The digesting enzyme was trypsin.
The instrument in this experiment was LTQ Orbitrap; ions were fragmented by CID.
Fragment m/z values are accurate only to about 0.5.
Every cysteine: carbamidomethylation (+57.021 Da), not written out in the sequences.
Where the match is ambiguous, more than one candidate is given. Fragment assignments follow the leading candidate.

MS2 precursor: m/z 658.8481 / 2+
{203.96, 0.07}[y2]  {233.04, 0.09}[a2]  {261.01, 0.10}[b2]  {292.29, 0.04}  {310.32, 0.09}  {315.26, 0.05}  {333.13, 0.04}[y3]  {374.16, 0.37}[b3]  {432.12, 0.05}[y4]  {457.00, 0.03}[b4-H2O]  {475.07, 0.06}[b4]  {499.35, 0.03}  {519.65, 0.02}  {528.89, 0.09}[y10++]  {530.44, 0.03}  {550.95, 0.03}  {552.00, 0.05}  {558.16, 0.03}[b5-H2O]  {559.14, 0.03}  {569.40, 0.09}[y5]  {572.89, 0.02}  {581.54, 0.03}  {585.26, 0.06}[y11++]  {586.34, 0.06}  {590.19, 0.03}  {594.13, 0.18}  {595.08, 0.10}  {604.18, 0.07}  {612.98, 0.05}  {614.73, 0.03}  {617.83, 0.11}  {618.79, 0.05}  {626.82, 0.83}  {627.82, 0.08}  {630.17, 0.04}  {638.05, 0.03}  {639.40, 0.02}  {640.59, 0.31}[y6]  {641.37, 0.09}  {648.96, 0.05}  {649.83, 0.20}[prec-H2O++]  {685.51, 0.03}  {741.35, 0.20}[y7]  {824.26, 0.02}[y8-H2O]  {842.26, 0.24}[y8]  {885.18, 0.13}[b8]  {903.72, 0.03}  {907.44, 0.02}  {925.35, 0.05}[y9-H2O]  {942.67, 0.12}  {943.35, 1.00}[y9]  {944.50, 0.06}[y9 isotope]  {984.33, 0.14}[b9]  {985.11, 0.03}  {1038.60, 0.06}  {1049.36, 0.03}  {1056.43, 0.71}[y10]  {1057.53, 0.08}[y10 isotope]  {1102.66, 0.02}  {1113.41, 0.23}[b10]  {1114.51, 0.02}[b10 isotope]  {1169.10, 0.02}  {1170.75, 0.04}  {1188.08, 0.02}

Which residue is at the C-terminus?
Lysine, written K.

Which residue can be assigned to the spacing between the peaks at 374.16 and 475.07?
The gap equals 100.91 and corresponds to threonine (T), which has a residue mass of 101.05.

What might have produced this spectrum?
M[Oxidation]IITTTAHVEGK 99%